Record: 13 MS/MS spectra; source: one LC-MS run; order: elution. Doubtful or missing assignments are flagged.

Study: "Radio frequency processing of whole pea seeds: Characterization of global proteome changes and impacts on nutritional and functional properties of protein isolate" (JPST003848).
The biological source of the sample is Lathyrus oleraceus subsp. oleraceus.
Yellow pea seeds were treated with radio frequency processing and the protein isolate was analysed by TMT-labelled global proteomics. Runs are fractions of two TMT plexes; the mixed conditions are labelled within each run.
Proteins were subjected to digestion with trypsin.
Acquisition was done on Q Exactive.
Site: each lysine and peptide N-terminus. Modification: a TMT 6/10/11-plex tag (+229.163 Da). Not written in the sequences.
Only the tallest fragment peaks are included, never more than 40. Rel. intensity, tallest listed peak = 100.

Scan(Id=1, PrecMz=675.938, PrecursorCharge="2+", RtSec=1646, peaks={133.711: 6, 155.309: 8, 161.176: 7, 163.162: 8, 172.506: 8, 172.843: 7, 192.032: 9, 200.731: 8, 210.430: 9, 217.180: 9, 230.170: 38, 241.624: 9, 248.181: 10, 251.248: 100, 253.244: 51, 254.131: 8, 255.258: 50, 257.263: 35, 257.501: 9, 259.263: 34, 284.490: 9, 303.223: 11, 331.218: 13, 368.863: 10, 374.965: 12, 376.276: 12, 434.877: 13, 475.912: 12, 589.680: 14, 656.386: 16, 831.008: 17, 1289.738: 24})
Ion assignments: no ion series assigned
Putative IDs: unknown
Measured neutral mass: 1349.861 Da

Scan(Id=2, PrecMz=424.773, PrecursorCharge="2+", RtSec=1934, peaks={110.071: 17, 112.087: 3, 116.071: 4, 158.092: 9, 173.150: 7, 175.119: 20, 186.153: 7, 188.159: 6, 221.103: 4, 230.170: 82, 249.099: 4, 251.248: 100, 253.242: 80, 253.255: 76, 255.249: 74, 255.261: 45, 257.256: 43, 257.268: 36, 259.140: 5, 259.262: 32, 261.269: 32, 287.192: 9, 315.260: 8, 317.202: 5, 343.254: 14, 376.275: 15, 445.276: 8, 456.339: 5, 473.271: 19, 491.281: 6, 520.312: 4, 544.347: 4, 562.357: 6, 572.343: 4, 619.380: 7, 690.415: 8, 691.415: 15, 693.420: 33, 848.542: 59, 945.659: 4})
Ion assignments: no ion series assigned
Putative IDs: no reliable match
Measured neutral mass: 847.531 Da

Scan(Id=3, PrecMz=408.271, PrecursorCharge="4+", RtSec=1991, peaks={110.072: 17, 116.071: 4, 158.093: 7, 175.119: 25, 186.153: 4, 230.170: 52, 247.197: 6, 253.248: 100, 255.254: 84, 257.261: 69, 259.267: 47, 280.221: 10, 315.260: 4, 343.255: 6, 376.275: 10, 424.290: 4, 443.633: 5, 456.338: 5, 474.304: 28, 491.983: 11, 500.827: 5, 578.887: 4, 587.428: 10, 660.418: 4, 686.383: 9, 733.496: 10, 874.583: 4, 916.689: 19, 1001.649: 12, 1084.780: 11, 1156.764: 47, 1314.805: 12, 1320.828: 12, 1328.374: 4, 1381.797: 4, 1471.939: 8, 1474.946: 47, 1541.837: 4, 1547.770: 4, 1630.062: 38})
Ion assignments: 175.12 = y1 +R, 474.30 = y4 +LSV, 686.38 = y6 +PD, 587.43 = b1 +K, 1156.76 = b4 +KPD, 578.89 = b4²⁺, 158.09 = y1-NH3, 916.69 = a2, 1630.06 = prec, 230.17 = whole tag
Putative IDs:
1. KKPDLSVR, moderate
Measured neutral mass: 1629.055 Da

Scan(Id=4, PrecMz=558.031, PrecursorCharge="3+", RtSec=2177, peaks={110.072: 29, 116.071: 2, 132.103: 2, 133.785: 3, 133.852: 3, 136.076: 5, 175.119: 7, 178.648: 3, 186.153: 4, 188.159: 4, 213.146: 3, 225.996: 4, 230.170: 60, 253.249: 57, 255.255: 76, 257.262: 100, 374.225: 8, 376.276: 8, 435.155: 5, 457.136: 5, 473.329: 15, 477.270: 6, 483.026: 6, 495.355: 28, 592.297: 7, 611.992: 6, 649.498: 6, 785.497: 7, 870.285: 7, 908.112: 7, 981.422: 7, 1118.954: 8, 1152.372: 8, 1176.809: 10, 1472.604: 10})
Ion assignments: no ion series assigned
Putative IDs: no peptide assigned
Measured neutral mass: 1671.071 Da

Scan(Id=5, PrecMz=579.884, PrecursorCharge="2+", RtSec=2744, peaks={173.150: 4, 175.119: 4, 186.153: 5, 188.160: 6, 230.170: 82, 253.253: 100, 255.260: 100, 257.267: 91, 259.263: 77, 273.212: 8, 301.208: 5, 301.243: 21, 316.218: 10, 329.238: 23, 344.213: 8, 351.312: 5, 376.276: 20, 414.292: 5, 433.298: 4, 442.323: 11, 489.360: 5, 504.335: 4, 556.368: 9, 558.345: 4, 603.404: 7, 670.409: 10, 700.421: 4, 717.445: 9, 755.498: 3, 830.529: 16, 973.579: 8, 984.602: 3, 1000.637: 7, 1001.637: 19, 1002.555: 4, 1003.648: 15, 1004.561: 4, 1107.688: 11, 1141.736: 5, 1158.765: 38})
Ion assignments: 376.28 = y1 +K, 433.30 = y2 +G, 504.34 = y3 +A, 603.40 = y4 +V, 717.45 = y5 +N, 830.53 = y6 +I, 329.24 = b1 +V, 442.32 = b2 +I, 556.37 = b3 +N, 700.42 = y5-NH3, 301.24 = a1, 1158.77 = prec, 230.17 = whole tag
Putative IDs:
1. VINVAGK, low
2. IVNVAGK, very low
3. VILGNGK, very low
Measured neutral mass: 1157.753 Da

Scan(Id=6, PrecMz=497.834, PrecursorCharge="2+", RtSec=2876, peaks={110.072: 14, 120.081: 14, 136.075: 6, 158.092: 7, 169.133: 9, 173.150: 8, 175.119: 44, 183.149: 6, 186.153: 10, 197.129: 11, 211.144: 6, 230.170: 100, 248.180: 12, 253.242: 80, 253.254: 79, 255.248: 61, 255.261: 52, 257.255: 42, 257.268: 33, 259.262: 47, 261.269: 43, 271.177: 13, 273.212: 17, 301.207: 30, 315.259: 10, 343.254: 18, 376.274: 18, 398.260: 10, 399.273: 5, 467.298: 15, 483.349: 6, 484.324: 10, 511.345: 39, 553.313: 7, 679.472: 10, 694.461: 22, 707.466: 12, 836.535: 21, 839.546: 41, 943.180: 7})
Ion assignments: 175.12 = y1 +R, 484.32 = y4 +PVI, 694.46 = y6 +PL, 301.21 = b1 +A, 398.26 = b2 +P, 511.35 = b3 +L, 707.47 = b5 +PV, 158.09 = y1-NH3, 271.18 = y2-NH3, 467.30 = y4-NH3, 273.21 = a1, 483.35 = a3, 679.47 = a5, 230.17 = whole tag
Putative IDs:
1. APLPVIR, moderate
Measured neutral mass: 993.653 Da

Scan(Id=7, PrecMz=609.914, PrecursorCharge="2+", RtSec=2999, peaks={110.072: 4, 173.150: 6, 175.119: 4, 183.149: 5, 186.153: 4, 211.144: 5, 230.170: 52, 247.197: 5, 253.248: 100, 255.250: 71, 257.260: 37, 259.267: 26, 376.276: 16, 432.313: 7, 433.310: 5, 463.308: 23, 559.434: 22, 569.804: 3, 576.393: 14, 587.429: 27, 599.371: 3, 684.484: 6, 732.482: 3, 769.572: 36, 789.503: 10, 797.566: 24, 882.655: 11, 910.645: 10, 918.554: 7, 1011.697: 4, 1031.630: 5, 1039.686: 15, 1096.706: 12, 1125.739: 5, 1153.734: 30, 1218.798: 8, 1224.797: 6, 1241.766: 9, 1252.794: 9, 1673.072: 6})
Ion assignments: no ion series assigned
Putative IDs: unassigned
Measured neutral mass: 1217.813 Da
Seems to contain ions of: KPIIEGGVISK (3+), giving 376.28 = y1, 463.31 = y2, 576.39 = y3, 684.48 = b2, 732.48 = y5, 789.50 = y6, 797.57 = b3, 910.65 = b4, 1031.63 = y8, 1039.69 = b5, 1096.71 = b6, 1153.73 = b7, 1241.77 = y10

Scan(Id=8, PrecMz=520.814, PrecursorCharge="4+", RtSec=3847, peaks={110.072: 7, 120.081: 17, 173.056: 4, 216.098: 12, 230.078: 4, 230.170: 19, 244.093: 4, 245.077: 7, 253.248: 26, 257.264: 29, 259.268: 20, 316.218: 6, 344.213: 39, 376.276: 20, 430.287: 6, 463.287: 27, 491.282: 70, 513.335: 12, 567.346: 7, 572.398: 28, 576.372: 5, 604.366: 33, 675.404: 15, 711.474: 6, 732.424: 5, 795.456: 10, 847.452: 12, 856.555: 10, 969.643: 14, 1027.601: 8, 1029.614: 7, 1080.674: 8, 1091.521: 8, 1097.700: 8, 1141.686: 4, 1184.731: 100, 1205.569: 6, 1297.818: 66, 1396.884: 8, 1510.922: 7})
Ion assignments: 376.28 = y1 +K, 513.34 = y2 +H, 430.29 = b2 +SL, 567.35 = b3 +H, 795.46 = b5 +ID, 110.07 = immonium H, 120.08 = immonium F, 230.17 = whole tag
Putative IDs:
1. SLHIDITQGFILHK, moderate
Measured neutral mass: 2079.227 Da
Probable second peptide in the scan: NFLAGDEDNVISQIQRPVK (5+), giving 491.28 = b2, 572.40 = y3, 604.37 = b3, 675.40 = b4, 732.42 = b5, 847.45 = b6, 856.56 = y5, 969.64 = y6, 1091.52 = b8, 1097.70 = y7, 1184.73 = y8, 1205.57 = b9, 1297.82 = y9, 1396.88 = y10, 1510.92 = y11

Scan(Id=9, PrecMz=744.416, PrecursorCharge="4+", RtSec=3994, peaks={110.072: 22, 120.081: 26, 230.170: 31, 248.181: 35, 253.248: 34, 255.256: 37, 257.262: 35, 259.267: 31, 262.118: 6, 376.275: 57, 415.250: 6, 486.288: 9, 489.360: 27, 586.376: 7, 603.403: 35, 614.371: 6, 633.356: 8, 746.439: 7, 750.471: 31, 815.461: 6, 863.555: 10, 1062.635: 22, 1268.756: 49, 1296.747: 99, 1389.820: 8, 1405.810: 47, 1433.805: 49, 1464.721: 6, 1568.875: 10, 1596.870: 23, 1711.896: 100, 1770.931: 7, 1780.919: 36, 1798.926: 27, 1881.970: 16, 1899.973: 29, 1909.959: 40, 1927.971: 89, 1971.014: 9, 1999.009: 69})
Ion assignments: no ion series assigned
Putative IDs: no peptide assigned
Measured neutral mass: 2973.635 Da

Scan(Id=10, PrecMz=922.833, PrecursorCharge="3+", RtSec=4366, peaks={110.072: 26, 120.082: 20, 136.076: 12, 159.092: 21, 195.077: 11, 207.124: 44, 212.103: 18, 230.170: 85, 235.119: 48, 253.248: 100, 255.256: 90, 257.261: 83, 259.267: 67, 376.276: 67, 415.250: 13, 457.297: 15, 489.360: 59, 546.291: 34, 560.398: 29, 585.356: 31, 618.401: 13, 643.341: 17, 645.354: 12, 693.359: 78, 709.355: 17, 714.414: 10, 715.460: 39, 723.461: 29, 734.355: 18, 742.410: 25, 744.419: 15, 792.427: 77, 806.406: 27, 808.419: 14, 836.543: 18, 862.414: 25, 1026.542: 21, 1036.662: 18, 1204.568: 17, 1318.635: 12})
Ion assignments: no ion series assigned
Putative IDs: unidentified
Measured neutral mass: 2765.477 Da
Seems to contain ions of: NAM(+15.99)FVPHYNLNANSIIYALK (3+), giving 376.28 = y1, 415.25 = b2, 489.36 = y2, 560.40 = y3, 709.36 = b4, 723.46 = y4, 808.42 = b5, 836.54 = y5, 1036.66 = y7

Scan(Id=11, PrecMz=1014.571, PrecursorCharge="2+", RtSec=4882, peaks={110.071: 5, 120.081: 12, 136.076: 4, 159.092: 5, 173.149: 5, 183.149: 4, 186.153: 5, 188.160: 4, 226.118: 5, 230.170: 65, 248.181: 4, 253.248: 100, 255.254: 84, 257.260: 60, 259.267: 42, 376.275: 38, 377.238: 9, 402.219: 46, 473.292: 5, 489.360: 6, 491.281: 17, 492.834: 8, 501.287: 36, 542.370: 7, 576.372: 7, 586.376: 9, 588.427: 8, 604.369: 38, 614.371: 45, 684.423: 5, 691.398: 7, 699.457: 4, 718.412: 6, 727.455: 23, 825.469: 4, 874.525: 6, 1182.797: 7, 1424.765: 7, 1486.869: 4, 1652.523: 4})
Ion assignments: 376.28 = y1 +K, 604.37 = y3 +PM, 718.41 = y4 +N, 402.22 = b2 +GD, 501.29 = b3 +V, 614.37 = b4 +L, 727.46 = b5 +I, 874.53 = b6 +F, 1424.77 = b11, 473.29 = a3, 586.38 = a4, 699.46 = a5, 120.08 = immonium F, 230.17 = whole tag
Putative IDs:
1. GDVLIFTSTFNPMK, high
Cleavages seen: 8 of 13; Measured neutral mass: 2027.127 Da

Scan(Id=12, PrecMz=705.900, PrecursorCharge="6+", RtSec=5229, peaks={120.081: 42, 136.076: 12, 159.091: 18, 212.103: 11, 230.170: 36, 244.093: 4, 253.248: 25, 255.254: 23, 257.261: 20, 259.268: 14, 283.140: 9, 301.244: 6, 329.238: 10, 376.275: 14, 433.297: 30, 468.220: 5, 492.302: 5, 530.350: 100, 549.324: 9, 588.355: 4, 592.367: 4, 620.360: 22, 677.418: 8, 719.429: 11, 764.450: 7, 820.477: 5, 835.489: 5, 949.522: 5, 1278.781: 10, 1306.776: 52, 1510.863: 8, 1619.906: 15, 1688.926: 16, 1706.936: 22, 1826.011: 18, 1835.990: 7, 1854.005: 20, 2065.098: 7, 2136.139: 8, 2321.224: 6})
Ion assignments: no ion series assigned
Putative IDs: unassigned
Measured neutral mass: 4229.356 Da
Seems to contain ions of: VYGAVTEKPSESFPNAANWYDAVSSSLAASFPGK (6+), giving 376.28 = y1, 433.30 = y2, 492.30 = b2, 530.35 = y3, 549.32 = b3, 620.36 = b4, 677.42 = y4, 719.43 = b5, 764.45 = y5, 820.48 = b6, 835.49 = y6, 949.52 = b7, 1306.78 = b8, 1619.91 = b11, 1706.94 = b12, 1854.01 = b13, 2065.10 = b15, 2136.14 = b16, 2321.22 = b18

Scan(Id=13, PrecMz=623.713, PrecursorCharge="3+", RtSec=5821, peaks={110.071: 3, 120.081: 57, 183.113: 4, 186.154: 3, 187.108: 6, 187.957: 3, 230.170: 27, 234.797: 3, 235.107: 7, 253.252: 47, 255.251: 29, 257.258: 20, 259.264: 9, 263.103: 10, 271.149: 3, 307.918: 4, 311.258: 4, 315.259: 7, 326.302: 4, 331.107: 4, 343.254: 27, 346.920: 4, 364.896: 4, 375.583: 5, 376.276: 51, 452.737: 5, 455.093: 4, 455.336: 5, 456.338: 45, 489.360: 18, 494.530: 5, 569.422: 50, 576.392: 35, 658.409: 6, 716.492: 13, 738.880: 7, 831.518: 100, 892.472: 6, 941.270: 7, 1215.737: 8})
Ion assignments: 376.28 = y1 +K, 489.36 = y2 +L, 576.39 = y3 +S, 343.25 = b1 +L, 456.34 = b2 +L, 569.42 = b3 +L, 716.49 = b4 +F, 831.52 = b5 +D, 315.26 = a1, 235.11 = internal FS, 263.10 = internal FD, 120.08 = immonium F, 230.17 = whole tag
Putative IDs:
1. LLLFDVTDFSLK, high
Cleavages seen: 8 of 11; Measured neutral mass: 1868.117 Da